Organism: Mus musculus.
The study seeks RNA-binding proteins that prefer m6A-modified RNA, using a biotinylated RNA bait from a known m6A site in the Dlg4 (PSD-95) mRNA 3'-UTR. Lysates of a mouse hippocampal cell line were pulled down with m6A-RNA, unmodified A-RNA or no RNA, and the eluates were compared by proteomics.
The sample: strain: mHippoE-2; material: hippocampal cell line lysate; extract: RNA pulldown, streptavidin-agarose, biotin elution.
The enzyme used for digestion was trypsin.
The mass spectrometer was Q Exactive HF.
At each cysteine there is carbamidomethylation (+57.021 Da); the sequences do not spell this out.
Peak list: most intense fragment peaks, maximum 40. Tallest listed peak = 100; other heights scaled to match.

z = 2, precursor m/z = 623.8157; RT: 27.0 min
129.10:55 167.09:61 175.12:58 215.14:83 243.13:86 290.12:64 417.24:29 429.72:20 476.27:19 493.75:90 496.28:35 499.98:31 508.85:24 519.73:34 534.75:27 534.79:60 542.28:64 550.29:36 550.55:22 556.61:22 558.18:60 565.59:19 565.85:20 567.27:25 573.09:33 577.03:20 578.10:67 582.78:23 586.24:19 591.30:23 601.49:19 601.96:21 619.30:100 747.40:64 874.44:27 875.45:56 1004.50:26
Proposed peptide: LEEQKSDLER 99%
Calculated mass: 1245.6201 Da
Backbone bonds with an ion: 7 of 9
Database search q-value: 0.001
Protein match: Cytospin-B (Specc1, Q5SXY1)
Protein positions: 696-705
Precursor neutral mass: 1245.617 Da
Stretches of unproven order: S6-D7, L8-E9
Fragment ions:
m/z 175.12: y1
m/z 417.24: y3
m/z 619.30: y5
m/z 747.40: y6
m/z 875.45: y7
m/z 1004.50: y8
m/z 567.27: y9(2+)
m/z 243.13: b2
m/z 429.72: y7-NH3(2+)
m/z 493.75: y8-H2O(2+)
m/z 215.14: a2